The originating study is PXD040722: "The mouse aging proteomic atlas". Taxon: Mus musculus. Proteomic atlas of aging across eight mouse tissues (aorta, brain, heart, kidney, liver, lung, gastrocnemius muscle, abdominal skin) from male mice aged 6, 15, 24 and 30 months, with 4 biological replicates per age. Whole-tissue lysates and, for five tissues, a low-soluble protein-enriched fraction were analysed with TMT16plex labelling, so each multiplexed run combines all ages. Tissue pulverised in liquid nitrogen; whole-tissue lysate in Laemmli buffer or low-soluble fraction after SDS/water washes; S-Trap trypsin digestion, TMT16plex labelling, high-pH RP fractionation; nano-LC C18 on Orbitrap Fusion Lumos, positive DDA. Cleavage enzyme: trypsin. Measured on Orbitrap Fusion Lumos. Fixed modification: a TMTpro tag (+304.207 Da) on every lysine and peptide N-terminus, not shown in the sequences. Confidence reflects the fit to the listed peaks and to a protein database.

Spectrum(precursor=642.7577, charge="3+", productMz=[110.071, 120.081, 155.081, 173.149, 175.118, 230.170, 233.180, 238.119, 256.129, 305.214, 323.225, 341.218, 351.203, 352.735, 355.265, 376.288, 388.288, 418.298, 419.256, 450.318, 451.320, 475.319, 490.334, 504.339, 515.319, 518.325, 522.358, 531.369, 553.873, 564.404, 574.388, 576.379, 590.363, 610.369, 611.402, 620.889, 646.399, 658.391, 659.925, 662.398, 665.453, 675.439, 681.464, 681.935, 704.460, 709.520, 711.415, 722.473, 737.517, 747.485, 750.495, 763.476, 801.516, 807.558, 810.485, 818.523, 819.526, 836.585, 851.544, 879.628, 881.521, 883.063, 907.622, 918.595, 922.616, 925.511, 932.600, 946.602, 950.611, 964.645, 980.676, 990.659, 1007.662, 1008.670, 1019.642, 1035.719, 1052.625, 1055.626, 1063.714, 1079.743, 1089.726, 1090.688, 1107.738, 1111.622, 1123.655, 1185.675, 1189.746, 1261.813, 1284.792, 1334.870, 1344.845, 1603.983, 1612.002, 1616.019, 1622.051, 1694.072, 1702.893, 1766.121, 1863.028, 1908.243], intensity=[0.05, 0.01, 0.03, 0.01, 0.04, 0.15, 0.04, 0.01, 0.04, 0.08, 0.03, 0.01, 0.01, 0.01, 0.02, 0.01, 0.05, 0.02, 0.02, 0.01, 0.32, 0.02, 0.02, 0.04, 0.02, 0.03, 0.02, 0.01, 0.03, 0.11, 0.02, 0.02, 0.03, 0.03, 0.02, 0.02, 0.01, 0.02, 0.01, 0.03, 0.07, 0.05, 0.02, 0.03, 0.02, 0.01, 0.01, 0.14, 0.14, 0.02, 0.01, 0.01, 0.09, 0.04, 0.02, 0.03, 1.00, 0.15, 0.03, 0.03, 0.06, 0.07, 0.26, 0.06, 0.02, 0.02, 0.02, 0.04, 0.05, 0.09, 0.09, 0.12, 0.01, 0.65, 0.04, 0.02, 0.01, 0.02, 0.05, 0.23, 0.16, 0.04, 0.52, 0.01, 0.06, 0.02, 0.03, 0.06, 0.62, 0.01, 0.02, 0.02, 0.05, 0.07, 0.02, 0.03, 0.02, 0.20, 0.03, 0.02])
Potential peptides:
#1 KVATVPGTLK | 99%
Elemental formula: C70[13C]21H159N15[15N]6O22
Precursor mass error: +0.9 ppm
Cleavages seen: 9 of 9
Taxon: Mus musculus
Measured neutral mass: 1925.251 Da
Identified fragments: 819.526 y5+, 1008.670 b4+, 1107.738 b5+, 451.320 y1+, 907.622 b3+, 1079.743 a5+, 1089.726 b5-H2O+, 836.585 b2+, 737.517 b1+, 722.473 y4+, 990.659 b4-H2O+, 564.404 y2+, 801.516 y5-H2O+, 980.676 a4+, 305.214 intact tag, 665.453 y3+, 918.595 y6+, 1261.813 b7+, 256.129 int. PGT, 1090.688 y8+, 1019.642 y7+, 155.081 int. PG, 681.935 b8++, 1189.746 y9+, 879.628 a3+, 1344.845 b8-H2O+, 704.460 y4-H2O+, 709.520 a1+, 238.119 int. PGT-H2O, 352.735 y4-H2O++